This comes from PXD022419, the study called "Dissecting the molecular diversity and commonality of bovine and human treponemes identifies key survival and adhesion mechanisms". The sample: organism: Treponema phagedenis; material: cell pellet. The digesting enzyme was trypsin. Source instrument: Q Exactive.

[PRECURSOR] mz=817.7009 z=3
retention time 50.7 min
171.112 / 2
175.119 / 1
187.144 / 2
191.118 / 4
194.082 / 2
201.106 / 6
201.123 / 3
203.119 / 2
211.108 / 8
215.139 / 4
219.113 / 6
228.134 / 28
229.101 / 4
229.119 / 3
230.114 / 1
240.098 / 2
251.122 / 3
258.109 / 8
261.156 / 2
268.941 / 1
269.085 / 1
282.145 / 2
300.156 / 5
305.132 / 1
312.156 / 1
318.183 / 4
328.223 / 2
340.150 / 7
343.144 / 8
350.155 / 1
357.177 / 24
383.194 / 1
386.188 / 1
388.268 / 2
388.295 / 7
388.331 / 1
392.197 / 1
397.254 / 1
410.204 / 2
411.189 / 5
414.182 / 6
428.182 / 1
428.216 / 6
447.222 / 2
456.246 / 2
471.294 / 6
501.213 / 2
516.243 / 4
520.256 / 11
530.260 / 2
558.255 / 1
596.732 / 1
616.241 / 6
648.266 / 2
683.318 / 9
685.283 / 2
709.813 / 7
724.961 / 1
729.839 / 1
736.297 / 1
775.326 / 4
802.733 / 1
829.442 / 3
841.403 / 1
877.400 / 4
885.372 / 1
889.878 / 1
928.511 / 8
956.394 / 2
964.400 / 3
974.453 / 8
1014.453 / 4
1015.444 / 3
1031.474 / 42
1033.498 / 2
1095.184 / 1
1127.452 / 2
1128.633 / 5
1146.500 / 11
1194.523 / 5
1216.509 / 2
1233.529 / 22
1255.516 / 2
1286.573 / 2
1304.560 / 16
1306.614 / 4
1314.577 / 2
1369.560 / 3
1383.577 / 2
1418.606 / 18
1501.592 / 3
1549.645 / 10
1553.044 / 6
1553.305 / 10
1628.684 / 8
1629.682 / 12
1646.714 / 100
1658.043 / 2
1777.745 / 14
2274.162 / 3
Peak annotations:
171.112 int(VA)
191.118 int(AF-28)
201.106 int(MP-28)
201.123 int(EV-28)
211.108 b2-17
219.113 int(AF)
228.134 b2
229.101 int(MP)
229.119 int(EV)
230.114 int(QE-28)
240.098 int(QE-18)
258.109 int(QE)
282.145 int(EVA-18)
300.156 int(EVA)
318.183 int(VAF)
340.150 b3-17
343.144 int(PMN)
350.155 int(AFM)
357.177 b3
392.197 y3
414.182 int(PMNA)
428.216 int(QEVA)
447.222 int(EVAF)
456.246 b4
501.213 int(PMNAS)
516.243 y9^2
520.256 y5
616.241 int(PMNASD)
683.318 y6
709.813 y13^2
775.326 y14^2
877.400 y7
974.453 y8
1014.453 y9-17
1031.474 y9
1033.498 b9
1146.500 y10
1216.509 y11-17
1233.529 y11
1286.573 y12-18
1304.560 y12
1418.606 y13
1549.645 y14
1628.684 y15-18
1629.682 y15-17
1646.714 y15
1777.745 y16
Leading candidate: VQEVAFMPMNASDGPH[+57.0215]YGANMK (prob. 0.90)
Molecular formula: C105H159N29O33S3
Mass error: -0.3 ppm
Intensity explained: 77%
Bond coverage: 16 of 21
Precursor neutral mass: 2450.081 Da